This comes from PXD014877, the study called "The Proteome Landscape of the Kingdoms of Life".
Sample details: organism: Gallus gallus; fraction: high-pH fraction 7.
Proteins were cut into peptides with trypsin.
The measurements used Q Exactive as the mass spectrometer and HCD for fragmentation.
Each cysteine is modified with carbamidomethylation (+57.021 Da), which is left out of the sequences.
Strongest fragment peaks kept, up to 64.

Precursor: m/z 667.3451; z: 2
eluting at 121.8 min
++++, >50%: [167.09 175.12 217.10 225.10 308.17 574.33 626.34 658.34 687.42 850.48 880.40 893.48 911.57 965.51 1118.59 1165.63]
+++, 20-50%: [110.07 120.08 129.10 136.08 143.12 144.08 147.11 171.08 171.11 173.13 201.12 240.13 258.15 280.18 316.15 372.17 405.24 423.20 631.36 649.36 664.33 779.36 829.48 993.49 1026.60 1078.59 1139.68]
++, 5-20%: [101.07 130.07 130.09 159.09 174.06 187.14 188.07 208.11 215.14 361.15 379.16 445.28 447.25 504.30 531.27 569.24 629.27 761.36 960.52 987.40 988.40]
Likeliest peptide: QPTNPFLEM(+15.99)IK
Match probability: 0.90
Could also be: none in contention
Modifications: oxidation on M9 | Mass error: +0.7 ppm | Bond coverage: 3 of 10 | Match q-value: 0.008 | Neutral mass: 1332.676 Da | Residues whose order the peaks leave open: Q1-N4, P5-F6, L7-I10
Marked peaks:
147.11: y1+
649.36: y5+
893.48: y7+
447.25: y7++
129.10: y1-H2O+
130.09: y1-NH3+
829.48: y7-CH4SO+
208.11: b2-H2O+
423.20: b4-H2O+
101.07: a1+
658.34: p-H2O++
120.08: imm F